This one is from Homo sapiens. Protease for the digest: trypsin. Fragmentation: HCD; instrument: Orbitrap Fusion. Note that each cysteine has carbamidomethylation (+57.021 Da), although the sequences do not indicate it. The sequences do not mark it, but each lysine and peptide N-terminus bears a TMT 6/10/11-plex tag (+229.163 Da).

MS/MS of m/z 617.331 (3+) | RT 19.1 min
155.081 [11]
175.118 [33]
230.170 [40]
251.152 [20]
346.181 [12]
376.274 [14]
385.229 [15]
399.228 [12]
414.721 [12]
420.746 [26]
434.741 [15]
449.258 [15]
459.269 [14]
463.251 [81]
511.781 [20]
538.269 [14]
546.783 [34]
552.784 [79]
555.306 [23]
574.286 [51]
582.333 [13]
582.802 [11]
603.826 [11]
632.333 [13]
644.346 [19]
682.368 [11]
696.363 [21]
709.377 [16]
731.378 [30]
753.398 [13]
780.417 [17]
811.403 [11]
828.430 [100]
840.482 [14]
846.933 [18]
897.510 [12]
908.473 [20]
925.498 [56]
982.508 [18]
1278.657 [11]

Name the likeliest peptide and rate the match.
DRAPGAAGPPSGQIGNR (99%)

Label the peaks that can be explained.
155.081  internal-PG
175.118  y1
230.170  whole tag
251.152  b2++
346.181  y3
399.228  b6++
414.721  y8++
434.741  b7++
459.269  y4
463.251  b8++
511.781  b9++
555.306  b3-NH3
603.826  b11++
632.333  b12++
644.346  y6
696.363  b13++
709.377  b5-NH3
731.378  y7
753.398  y16++
780.417  b6-NH3
811.403  y8-NH3
828.430  y8
897.510  a8
908.473  b8-NH3
925.498  b8
982.508  y10
1278.657  y14

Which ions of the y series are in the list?
y1, y3, y4, y6, y7, y8, y10, y14 and y16.

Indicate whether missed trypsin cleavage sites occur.
Yes, 1: after R2.